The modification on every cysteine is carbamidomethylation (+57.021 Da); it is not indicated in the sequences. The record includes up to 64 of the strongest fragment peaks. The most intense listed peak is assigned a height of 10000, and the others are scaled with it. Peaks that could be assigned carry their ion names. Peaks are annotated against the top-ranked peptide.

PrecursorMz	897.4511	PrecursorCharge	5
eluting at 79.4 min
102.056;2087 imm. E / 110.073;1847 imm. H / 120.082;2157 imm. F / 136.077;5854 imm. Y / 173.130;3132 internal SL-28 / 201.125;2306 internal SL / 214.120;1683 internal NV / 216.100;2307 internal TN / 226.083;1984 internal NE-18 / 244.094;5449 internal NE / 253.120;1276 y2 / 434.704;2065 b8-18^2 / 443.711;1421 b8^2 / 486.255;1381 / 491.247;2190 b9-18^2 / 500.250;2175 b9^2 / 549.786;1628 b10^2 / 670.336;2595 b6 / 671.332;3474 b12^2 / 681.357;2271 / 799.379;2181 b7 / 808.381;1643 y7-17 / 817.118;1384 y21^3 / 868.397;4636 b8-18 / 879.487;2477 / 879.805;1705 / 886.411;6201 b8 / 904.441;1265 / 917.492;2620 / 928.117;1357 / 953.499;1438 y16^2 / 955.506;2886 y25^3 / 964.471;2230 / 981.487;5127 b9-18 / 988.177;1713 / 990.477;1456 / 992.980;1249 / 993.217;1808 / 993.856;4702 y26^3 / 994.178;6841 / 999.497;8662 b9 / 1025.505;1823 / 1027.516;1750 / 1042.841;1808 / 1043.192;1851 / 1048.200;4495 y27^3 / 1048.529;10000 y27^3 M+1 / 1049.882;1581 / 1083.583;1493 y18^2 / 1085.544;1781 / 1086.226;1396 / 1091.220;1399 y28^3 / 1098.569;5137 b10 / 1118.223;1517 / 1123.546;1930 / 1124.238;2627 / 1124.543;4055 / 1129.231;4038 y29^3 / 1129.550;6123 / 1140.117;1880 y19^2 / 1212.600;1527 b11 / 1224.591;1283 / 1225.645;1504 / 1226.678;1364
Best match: FAHTNVESLVNEYDDNGEGIILFRPSHLTNKFEDKTVAY
How sure: 0.90
Formula: C201H300N52O65
Error: +9.4 ppm
Intensity explained: 65%
Bonds covered: 14 of 38
Precursor neutral mass: 4482.219 Da

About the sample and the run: This sample is of Homo sapiens origin. Recorded for this sample: extract: whole proteome; method: triplex SILAC (light/medium/heavy), basic reversed-phase fractionation, Q Exactive; silac mix: light DMSO, medium lenalidomide 1 uM, heavy lenalidomide 10 uM; fraction: 18. How were the ions fragmented? By HCD.